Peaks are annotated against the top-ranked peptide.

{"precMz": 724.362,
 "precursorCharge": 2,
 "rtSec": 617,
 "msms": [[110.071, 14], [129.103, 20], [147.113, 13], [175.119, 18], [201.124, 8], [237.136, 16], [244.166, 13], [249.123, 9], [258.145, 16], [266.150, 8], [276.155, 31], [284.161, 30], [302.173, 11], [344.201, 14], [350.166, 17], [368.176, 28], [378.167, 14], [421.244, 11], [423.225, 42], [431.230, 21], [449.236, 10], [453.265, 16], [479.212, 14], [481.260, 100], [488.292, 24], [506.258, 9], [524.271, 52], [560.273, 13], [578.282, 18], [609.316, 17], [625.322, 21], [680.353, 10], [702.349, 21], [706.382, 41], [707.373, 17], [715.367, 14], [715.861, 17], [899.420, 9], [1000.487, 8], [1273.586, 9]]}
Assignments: y1 (175.119); y11^2+ (609.316); b12 (1273.586); y9-17 (1000.487); b9-18 (899.420); prec-18^2+ (715.367); prec-17^2+ (715.861)
Ranked matches:
1) TESLTGGDREVQR (confidence 60%)
2) something else (confidence 40%)
Observed mass: 1446.709 Da

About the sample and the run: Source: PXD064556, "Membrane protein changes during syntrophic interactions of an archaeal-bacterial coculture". The study covers Nitratidesulfovibrio vulgaris str. Hildenborough and Methanococcus maripaludis S2. Conditions of this sample: treatment: monoculture; material: whole cells; medium: CCMA medium, anaerobic, 37 °C; time: stationary phase. The proteins were cleaved with trypsin. Instrument: Orbitrap Exploris 480 (fragmentation by HCD).